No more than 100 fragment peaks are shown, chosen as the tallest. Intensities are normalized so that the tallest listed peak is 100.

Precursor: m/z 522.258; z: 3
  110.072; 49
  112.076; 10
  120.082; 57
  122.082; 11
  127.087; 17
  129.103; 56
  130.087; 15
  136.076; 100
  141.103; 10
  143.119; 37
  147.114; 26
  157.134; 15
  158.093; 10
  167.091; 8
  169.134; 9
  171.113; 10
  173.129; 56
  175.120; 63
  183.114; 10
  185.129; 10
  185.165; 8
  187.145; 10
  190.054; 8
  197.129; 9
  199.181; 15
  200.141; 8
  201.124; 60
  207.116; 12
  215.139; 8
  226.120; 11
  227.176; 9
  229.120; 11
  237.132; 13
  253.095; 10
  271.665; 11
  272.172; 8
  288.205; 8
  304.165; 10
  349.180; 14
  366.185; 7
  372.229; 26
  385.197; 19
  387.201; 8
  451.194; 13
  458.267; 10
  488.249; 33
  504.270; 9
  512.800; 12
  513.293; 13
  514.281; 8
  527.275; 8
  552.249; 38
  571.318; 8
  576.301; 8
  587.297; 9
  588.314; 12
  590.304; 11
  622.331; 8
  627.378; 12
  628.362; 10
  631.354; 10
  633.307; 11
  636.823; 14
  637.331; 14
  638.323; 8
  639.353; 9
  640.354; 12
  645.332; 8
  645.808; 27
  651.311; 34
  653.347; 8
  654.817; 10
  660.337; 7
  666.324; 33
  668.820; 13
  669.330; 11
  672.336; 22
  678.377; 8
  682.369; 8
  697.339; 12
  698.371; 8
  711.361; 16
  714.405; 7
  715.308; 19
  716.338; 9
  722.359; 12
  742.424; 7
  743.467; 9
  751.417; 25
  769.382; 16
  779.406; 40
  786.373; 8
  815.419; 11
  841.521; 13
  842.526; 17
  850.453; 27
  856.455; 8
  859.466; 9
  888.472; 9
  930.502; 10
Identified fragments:
175.12,y1
304.17,y2
451.19,y3
552.25,y4
715.31,y5
668.82,y11++
229.12,b2
666.32,b6
779.41,b7
850.45,b8
158.09,y1-NH3
387.20,y3-CH4SO
488.25,y4-CH4SO
651.31,y5-CH4SO
636.82,y11-CH4SO++
201.12,a2
751.42,a7
110.07,H immonium
136.08,Y immonium
637.33,y11-CH4SO++ 13C
Shortlist:
- DIVH[+57.0215]SGLAYTM[+15.9949]ER (prob. 70%)
- other (prob. 30%)
Observed mass: 1563.752 Da

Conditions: Biological source: Homo sapiens. Sample conditions: material: kidney biopsy, formalin-fixed paraffin-embedded; clinical group: focal segmental glomerulosclerosis (children). Digestion protease: trypsin. How were the spectra acquired? On Q Exactive HF, using HCD.